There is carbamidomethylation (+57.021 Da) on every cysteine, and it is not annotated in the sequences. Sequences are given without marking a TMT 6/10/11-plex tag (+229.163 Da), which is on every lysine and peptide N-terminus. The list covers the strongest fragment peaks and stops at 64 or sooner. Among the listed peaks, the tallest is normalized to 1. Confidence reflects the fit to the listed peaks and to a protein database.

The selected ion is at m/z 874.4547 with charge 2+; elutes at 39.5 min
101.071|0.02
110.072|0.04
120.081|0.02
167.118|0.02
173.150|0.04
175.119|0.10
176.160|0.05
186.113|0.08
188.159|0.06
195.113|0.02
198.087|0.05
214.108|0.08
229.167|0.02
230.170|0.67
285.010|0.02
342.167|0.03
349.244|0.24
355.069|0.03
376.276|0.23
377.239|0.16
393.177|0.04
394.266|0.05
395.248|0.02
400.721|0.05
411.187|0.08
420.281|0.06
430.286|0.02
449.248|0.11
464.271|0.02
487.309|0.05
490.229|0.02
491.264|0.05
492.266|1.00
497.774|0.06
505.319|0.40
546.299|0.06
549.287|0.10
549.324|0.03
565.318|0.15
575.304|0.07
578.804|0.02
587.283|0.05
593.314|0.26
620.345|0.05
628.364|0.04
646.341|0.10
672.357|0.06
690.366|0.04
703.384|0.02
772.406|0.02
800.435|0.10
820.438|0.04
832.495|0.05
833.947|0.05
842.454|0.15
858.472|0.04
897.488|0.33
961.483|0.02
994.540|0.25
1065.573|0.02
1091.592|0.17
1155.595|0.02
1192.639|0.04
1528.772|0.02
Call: FDTPPPPM(+15.99)DEK
Reliability: 90%
Next best: none
Modified residues: oxidation on M8; Elemental formula: C73[13C]8H124N14[15N]2O24S; Precursor mass error: +2.5 ppm; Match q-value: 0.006; From protein: Phosphoglycerate mutase 2 (Pgam2, O70250); Protein's organism: Mus musculus; Termini: one end was not made by the enzyme; Order not fixed by the main ion series: P6-M8
Peak labels: 120.081 -> imm F; 167.118 -> internal PP-CO; 195.113 -> internal PP; 230.170 -> cleaved tag; 349.244 -> a1; 376.276 -> y1; 377.239 -> b1; 411.187 -> internal DTPP; 464.271 -> a2; 487.309 -> y2-H2O; 492.266 -> b2; 505.319 -> y2; 565.318 -> a3; 575.304 -> b3-H2O; 593.314 -> b3; 620.345 -> y3; 672.357 -> b4-H2O; 690.366 -> b4; 703.384 -> y4-CH4SO; 800.435 -> y5-CH4SO; 842.454 -> parent-CH4SO²⁺; 897.488 -> y6-CH4SO; 961.483 -> y6; 994.540 -> y7-CH4SO; 1091.592 -> y8-CH4SO; 1155.595 -> y8; 1192.639 -> y9-CH4SO

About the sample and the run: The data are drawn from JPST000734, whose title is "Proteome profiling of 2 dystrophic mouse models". The origin of the sample is Mus musculus. Experimental condition: strain: C57BL/6 background; material: tibialis anterior muscle; health: mixed: healthy and Duchenne muscular dystrophy models; time: 16 weeks of age; multiplexed genotypes: wild type, mdx, mdx52 (3 mice each); fraction: IEF fraction 19. The digesting enzyme was trypsin. The spectra come from Q Exactive, and fragmentation was by HCD.